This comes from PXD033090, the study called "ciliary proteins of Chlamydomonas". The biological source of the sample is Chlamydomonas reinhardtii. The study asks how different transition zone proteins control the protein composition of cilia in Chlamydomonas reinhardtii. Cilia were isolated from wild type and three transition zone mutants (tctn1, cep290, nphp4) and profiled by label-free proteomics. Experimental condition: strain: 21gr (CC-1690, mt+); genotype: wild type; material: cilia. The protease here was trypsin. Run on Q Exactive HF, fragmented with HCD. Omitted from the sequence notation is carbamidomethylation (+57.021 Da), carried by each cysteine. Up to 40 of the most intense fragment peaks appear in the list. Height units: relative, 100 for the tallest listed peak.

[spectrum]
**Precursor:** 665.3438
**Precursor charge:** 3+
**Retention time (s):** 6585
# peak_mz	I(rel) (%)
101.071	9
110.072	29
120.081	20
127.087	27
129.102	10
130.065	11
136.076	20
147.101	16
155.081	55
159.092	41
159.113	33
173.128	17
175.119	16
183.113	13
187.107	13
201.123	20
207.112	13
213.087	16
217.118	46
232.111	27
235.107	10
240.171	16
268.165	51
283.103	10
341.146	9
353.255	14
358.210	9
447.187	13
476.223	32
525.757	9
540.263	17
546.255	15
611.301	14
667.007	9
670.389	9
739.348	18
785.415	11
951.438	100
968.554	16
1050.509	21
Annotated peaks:
175.119	y1 +R
540.263	y6
611.301	y7 +A
951.438	y10 +PDQ
476.223	y10++
1050.509	y11 +V
525.757	y11++
155.081	b2 +GP
268.165	b3 +L
127.087	a2
240.171	a3
173.128	IS-CO internal
183.113	IS-H2O internal
201.123	IS internal
207.112	SF-CO internal
213.087	PD internal
235.107	SF internal
341.146	PDQ internal
101.071	Imm-Q
110.072	Imm-H
120.081	Imm-F
Candidate: GPLISFETVVPDQAGGHGGR
Certainty: 0.90
Elemental formula: C87H136N26O28
Calculated mass: 1993.0017 Da
Precursor mass error: +3.9 ppm
Matched intensity: 60%
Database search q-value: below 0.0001
Protein match: Uncharacterized protein (CHLRE_01g025600v5, A0A2K3E6D0)
Residues the ladder does not order: G1-P2, I4-V9, P11-Q13, G15-G19